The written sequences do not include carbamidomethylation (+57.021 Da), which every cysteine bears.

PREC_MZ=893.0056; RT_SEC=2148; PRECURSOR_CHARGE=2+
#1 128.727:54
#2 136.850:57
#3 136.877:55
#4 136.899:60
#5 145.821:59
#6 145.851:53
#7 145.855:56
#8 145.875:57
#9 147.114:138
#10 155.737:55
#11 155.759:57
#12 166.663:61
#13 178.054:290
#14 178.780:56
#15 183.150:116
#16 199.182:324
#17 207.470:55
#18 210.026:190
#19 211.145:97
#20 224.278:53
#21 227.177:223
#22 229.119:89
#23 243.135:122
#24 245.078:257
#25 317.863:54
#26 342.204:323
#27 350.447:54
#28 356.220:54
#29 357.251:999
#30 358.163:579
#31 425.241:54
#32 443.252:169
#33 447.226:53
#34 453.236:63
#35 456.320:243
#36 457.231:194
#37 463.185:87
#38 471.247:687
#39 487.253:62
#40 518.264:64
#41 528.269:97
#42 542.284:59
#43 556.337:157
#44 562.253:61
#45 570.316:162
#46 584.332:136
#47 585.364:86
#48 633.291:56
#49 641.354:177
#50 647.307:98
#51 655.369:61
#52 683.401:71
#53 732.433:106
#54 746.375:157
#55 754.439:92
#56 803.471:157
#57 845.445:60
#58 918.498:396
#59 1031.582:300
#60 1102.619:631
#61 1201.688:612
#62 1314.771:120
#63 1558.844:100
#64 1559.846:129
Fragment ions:
| m/z | ion |
|---|---|
| 147.114 | y1 |
| 183.150 | internal-PI-CO |
| 199.182 | a2 |
| 211.145 | internal-PI |
| 227.177 | b2 |
| 229.119 | internal-LD |
| 243.135 | internal-EI |
| 245.078 | internal-DE |
| 342.204 | b3 |
| 357.251 | y3 |
| 358.163 | internal-LDE |
| 443.252 | a4 |
| 447.226 | internal-LDAF |
| 453.236 | b4-H2O |
| 456.320 | y4 |
| 457.231 | internal-DEIV |
| 463.185 | internal-DAFE |
| 471.247 | b4 |
| 556.337 | a5 |
| 584.332 | b5 |
| 585.364 | y5 |
| 683.401 | b6 |
| 732.433 | y6 |
| 754.439 | b7 |
| 803.471 | y7 |
| 918.498 | y8 |
| 1031.582 | y9 |
| 1102.619 | y10 |
| 1201.688 | y11 |
| 1314.771 | y12 |
| 1558.844 | y14 |
| 1559.846 | y14 M+1 |
Ranked matches:
  ILDEIVALDAFEVPIK	almost certain, 99%
PTMs: none | Elemental formula: C84H137N17O25 | Theoretical neutral mass: 1783.9972 Da | Mass error: -0.3 ppm | Intensity explained: 75% | Bonds covered: 13 of 15 | Source protein: Putative hydroxylamine oxidoreductase hao (hao, Q1Q5N7) | Species: Kuenenia stuttgartiensis | Neutral mass: 1783.997 Da | Cleavage: one end was not made by the enzyme

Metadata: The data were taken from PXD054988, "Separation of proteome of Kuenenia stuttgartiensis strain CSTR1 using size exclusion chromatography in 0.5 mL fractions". In terms of species, the sample is from Candidatus Kuenenia stuttgartensis. The sample: run type: fraction series; strain: CSTR1; material: cell extract; extract: size exclusion fraction F3 (0.5 mL); fraction: F3. Enzymatic digestion was performed using trypsin. Fragmentation: HCD; instrument: Orbitrap Fusion.